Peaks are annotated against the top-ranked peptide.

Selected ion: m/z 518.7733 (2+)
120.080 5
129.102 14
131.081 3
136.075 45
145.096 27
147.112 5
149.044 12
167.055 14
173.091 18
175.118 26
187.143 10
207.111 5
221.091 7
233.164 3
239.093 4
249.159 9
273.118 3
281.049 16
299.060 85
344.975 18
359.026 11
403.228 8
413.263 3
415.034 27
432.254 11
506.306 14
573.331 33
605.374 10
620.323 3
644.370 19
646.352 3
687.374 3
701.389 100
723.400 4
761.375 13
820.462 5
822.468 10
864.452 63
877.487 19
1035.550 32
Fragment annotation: 175.12 [y1+] | 403.23 [y3+] | 573.33 [y5+] | 644.37 [y6+] | 701.39 [y7+] | 864.45 [y8+] | 173.09 [b2+] | 273.12 [y2-NH3+] | 145.10 [a2+] | 221.09 [int YG] | 136.08 [Imm-Y]
Sequences that fit:
1) TAYGAGIIDR (99%)
Molecular formula: C45H73N13O15
Share of listed intensity explained: 48%
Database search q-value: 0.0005
Measured neutral mass: 1035.532 Da
Residues the ladder does not order: T1-A2, G6-I7, I8-D9

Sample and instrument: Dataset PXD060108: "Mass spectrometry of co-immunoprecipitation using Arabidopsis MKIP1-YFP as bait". Source organism: Arabidopsis thaliana. Experimental condition: strain: Col-0; extract: anti-YFP co-immunoprecipitate. Proteins were subjected to digestion with trypsin. The spectra were recorded on Q Exactive. Where isotope peaks gave a fragment's charge, it was converted to its singly charged m/z.